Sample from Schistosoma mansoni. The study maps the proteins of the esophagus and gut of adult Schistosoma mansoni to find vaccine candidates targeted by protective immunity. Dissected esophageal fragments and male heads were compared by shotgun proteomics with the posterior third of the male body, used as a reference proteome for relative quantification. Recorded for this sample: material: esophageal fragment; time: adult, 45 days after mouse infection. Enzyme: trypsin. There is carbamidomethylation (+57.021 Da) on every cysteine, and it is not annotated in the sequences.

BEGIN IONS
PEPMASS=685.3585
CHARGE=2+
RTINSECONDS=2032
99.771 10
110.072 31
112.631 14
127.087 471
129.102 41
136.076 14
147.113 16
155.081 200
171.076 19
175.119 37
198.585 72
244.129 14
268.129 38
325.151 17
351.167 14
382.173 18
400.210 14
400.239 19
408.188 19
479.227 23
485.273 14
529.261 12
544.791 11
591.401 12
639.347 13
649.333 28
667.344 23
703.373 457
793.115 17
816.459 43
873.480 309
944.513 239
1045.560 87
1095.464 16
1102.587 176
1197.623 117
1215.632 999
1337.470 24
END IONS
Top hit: GPP(ox)GTAGLP(ox)GSTGLR
Posterior probability: 75%
Precursor neutral mass: 1368.702 Da
Assigned peaks:
127.087	a2
155.081	b2
171.076	int P(ox)G
175.119	y1
268.129	b3
325.151	b4
408.188	b5-H2O
479.227	b6-H2O
529.261	int P(ox)GSTGL
639.347	a8
649.333	b8-H2O
667.344	b8
703.373	y7
816.459	y8
873.480	y9
944.513	y10
1045.560	y11
1102.587	y12
1197.623	y13-H2O
1215.632	y13